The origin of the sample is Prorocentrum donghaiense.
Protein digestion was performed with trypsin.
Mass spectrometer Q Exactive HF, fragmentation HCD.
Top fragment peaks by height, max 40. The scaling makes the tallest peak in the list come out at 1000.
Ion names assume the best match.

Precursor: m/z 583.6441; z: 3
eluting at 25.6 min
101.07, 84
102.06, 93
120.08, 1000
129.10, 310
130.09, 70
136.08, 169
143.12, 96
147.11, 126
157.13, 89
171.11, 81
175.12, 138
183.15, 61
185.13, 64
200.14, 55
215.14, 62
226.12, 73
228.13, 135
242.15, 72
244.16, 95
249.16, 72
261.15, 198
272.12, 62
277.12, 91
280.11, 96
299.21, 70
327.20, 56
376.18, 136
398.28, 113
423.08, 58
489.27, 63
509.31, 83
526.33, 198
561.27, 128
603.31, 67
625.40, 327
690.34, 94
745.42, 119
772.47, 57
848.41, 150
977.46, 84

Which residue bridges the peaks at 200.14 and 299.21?
Here the gap is 99.07, a match for valine (V) with its residue mass of 99.07.

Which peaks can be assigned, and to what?
Q immonium = 101.07, E immonium = 102.06, F immonium = 120.08, y_1-H2O = 129.10, y_1-NH3 = 130.09, int AV-CO = 143.12, y_1 = 147.11, int AV = 171.11, b_2 = 200.14, int VQ = 228.13, y_2 = 261.15, int FE = 277.12, b_3 = 299.21, int VVQ = 327.20, y_3 = 376.18, b_4 = 398.28, y_4 = 489.27, b_5-NH3 = 509.31, b_5 = 526.33, y_5 = 603.31, b_6 = 625.40, y_6 = 690.34, b_7 = 772.47, y_8 = 848.41

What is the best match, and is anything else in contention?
{"KAVVQVFEGTSNIDNK": "near certain, 99%"}

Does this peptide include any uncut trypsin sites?
The peptide has 1, after K1.

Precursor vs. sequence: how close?
The deviation from the calculated m/z of 583.6441 is 0.0 ppm.

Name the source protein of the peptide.
Vacuolar proton pump subunit B (PCOR1329_LOCUS48247, A0ABN9UG30, Prorocentrum cordatum), residues 87 to 102 (not unique: other genes encoding it, 1).